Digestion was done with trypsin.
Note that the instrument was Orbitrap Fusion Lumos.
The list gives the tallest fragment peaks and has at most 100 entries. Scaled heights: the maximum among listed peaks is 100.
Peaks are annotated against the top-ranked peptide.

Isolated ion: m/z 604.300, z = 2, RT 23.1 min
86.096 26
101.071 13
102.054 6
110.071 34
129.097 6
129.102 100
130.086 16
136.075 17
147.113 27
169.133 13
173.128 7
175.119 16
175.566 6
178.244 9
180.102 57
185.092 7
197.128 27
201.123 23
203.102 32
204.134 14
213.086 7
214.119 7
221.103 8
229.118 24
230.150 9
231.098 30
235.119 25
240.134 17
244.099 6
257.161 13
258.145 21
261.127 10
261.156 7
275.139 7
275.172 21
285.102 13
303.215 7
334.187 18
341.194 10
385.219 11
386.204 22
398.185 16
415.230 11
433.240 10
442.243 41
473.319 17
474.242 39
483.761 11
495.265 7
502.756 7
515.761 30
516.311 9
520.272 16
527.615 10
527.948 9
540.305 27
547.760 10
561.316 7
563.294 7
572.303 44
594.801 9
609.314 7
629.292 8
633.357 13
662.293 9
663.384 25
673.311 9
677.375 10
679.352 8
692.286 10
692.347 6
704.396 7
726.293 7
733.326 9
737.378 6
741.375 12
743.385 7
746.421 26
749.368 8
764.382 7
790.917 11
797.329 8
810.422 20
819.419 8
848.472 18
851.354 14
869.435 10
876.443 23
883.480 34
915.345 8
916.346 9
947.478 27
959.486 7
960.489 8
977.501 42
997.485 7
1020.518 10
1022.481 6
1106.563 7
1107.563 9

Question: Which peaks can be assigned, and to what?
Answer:
y1 +K: 147.113
y2 +Q: 275.172
y4 +LQ: 516.311
y5 +F: 663.384
y6 +M[+15.9949]: 810.422
y7 +H: 947.478
y7(2+): 474.242
y8(2+) +M[+15.9949]: 547.760
b2 +LM[+15.9949]: 261.127
b3 +H: 398.185
b5 +M[+15.9949]F: 692.286
y1-H2O: 129.102
y1-NH3: 130.086
y2-H2O: 257.161
y2-NH3: 258.145
y3-H2O: 385.219
y3-NH3: 386.204
y6-CH4SO: 746.421
y7-CH4SO: 883.480
y7-CH4SO(2+): 442.243
y8-CH4SO(2+): 515.761
b2-CH4SO: 197.128
b3-CH4SO: 334.187
b6-CH4SO: 741.375
b7-CH4SO: 869.435
precursor-CH4SO(2+): 572.303
imm L/I: 86.096
imm Q: 101.071
imm H: 110.071

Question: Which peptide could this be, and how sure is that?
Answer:
1. LM[+15.9949]HM[+15.9949]FLQQK (0.99)
Likely interfering peptide: TETGDALSATGGK [z=2] - y2 204.134, b2 231.098, y3 261.156, y5 433.240, y6 520.272, y7 633.357, y8 704.396, y9 819.419, y10 876.443